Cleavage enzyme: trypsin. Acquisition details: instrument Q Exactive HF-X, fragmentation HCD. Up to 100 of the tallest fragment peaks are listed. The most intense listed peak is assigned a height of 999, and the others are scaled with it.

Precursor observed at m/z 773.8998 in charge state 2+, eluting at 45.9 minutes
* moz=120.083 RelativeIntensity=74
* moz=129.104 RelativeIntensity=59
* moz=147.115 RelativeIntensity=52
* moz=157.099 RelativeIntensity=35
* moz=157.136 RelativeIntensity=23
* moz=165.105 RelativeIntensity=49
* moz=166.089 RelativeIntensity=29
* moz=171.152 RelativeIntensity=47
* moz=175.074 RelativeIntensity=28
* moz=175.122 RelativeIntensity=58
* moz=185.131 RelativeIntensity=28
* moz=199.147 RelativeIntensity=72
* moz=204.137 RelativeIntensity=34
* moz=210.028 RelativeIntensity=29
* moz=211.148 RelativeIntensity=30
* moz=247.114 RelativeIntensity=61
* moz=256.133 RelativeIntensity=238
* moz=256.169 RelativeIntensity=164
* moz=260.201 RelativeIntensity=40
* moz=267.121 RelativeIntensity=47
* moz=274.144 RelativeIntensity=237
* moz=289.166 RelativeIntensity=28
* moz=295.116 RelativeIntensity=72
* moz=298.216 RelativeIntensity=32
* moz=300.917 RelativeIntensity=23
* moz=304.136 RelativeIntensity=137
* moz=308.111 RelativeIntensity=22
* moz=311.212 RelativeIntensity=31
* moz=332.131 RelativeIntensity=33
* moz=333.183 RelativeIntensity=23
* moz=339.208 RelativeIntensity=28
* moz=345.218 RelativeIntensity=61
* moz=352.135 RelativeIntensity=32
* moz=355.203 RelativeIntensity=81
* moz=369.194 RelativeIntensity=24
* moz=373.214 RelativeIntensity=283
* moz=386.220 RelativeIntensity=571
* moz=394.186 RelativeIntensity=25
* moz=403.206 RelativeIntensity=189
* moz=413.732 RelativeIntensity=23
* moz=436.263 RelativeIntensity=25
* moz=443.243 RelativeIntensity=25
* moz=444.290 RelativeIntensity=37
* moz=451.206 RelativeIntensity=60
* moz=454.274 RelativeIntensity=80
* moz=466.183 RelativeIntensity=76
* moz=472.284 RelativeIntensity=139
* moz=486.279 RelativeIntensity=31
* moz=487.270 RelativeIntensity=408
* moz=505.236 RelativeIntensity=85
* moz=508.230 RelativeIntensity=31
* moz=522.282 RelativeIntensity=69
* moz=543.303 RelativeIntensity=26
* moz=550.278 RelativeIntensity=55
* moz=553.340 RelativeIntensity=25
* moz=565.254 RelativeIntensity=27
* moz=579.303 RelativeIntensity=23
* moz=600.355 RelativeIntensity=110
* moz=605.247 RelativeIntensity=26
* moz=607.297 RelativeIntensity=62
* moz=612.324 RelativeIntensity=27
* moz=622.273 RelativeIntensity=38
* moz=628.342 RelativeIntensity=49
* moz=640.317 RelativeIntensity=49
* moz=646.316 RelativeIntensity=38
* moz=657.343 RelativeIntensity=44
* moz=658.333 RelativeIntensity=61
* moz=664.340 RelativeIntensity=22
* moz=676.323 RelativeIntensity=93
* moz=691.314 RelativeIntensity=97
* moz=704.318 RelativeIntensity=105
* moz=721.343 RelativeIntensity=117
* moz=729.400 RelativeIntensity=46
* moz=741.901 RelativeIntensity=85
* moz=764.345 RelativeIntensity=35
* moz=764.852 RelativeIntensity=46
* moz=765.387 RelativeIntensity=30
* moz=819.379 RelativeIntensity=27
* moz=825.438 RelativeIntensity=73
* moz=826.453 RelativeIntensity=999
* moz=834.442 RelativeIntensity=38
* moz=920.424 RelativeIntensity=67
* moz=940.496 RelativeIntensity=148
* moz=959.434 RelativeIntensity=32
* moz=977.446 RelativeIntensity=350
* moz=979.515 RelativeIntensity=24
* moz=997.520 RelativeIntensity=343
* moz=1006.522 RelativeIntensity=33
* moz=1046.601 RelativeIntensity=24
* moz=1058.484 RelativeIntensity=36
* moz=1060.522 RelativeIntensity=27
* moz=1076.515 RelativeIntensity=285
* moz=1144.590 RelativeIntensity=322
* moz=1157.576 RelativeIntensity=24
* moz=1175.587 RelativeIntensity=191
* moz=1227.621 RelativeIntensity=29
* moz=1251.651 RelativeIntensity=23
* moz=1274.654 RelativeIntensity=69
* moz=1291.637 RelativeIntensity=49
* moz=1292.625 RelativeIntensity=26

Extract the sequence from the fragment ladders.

From precursor m/z 773.8998 and charge 2+, the neutral mass comes to 1545.785 Da.

Series: y; read from: C-terminus; start: water plus a proton (19.018):
y1 175.122: +156.104 = R
y 289.166: +114.044 = maybe N, or G + G
y 386.220: +97.054 = P
y 487.270: +101.050 = T
y 600.355: +113.085 = L/I
y 729.400: +129.045 = E
y 826.453: +97.053 = P
y 940.496: +114.043 = N
y 997.520: +57.024 = G
y 1144.590: +147.070 = F
y 1291.637: +147.047 = M(+15.99)
Remaining mass between the last y ion and MH+: 255.16 = tentatively R + V, order unknown

In the b series, reading runs from the N-terminus and begins at a proton (1.007):
b 157.099: +156.092 = tentatively R, or G + V, order unknown
b 256.169: +99.070 = V
b 403.206: +147.037 = M(+15.99)
b 550.278: +147.072 = F
b 607.297: +57.019 = G
b 721.343: +114.046 = N
b 1060.522: +339.179 = unidentified residues

The steps fix (156.092 Da)VM[+15.9949]FGNPELTP(114.044 Da)R, where a mass stands for residues that they leave open. Leu and Ile weigh the same, so both are written L.

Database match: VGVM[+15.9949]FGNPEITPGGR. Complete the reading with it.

The gap of 156.092 is VG, calculated 156.090.
The gap of 114.044 is GG, calculated 114.043.
Whole peptide: calculated 1545.761 Da, measured 1545.785.

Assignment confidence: 99%
Matched peaks: 120.08 is imm. F; 129.10 is a2; 157.10 is b2; 175.12 is y1; 247.11 is int. VM[+15.9949]; 256.13 is int. TPG; 256.17 is b3; 267.12 is int. M[+15.9949]F-28; 289.17 is y3; 295.12 is int. M[+15.9949]F; 304.14 is int. GVM[+15.9949]; 339.21 is b4-64; 352.14 is int. M[+15.9949]FG; 369.19 is y4-17; 386.22 is y4; 394.19 is int. VM[+15.9949]F; 403.21 is b4; 413.73 is y8^2; 451.21 is int. GVM[+15.9949]F; 466.18 is int. M[+15.9949]FGN; 486.28 is b5-64; 487.27 is y5; 522.28 is a5; 543.30 is b6-64; 550.28 is b5; 579.30 is a6; 600.36 is y6; 607.30 is b6; 646.32 is y12^2; 657.34 is b7-64; 704.32 is b7-17; 721.34 is b7; 729.40 is y7; 741.90 is precursor-64^2; 765.39 is precursor-17^2; 826.45 is y8; 940.50 is y9; 979.52 is y10-18; 997.52 is y10; 1060.52 is b10; 1144.59 is y11; 1227.62 is y12-64; 1251.65 is b13-64; 1291.64 is y12
Probable second peptide in the scan: SSVVVVGTQWGDEGK, 2+, precursor 774.40. Ions: 147.12 is y1; 175.07 is b2; 204.14 is y2; 274.14 is b3; 333.18 is y3; 373.21 is b4; 472.28 is b5; 505.24 is y5; 691.31 is y6; 819.38 is y7; 920.42 is y8; 977.45 is y9; 1076.52 is y10; 1175.59 is y11; 1274.65 is y12